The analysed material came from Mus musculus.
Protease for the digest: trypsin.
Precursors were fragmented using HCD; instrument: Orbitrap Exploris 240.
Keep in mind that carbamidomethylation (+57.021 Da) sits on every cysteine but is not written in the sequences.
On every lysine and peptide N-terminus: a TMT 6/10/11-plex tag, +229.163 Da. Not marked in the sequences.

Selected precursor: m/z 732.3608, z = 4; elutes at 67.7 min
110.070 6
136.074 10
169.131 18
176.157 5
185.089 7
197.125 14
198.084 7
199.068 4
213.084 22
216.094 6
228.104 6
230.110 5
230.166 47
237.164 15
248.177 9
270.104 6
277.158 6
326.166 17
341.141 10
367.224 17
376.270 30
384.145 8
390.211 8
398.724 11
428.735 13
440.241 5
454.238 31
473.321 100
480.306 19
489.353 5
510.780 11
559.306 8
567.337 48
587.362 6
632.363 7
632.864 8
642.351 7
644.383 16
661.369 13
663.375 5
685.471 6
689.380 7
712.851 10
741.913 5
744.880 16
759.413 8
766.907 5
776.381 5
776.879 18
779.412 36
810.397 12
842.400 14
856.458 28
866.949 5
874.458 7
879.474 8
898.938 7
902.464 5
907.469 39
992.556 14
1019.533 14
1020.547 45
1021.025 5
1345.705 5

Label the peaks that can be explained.
y1+ = 376.27, y2+ = 473.32, y2++ = 237.16, y3+ = 587.36, y4+ = 644.38, y5+ = 759.41, y6+ = 856.46, y6++ = 428.74, b1+ = 367.22, b2+ = 480.31, b3+ = 567.34, b5+ = 779.41, b5++ = 390.21, b6+ = 907.47, b6++ = 454.24, b7+ = 1020.55, b7++ = 510.78, b8++ = 559.31, b10+ = 1345.71, a6+ = 879.47, a7+ = 992.56, internal-PV-CO = 169.13, internal-SP = 185.09, internal-PV = 197.13, internal-GGT-H2O = 198.08, internal-PD = 213.08, internal-GGT = 216.09, internal-PDG = 270.10, internal-PVE = 326.17, internal-PDQ = 341.14, internal-PDGN = 384.15, imm. H = 110.07, imm. Y = 136.07, cleaved tag = 230.17

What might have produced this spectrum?
HISPDQLPVEYGGTMTDPDGNPK
Estimated confidence: 0.99

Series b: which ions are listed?
b1, b2, b3, b5, b6, b7, b8 and b10.

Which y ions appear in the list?
y1, y2, y3, y4, y5 and y6.

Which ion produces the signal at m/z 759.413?
m/z 759.413 is identified as y5+, representing the last 5 residues (DGNPK), charge 1+.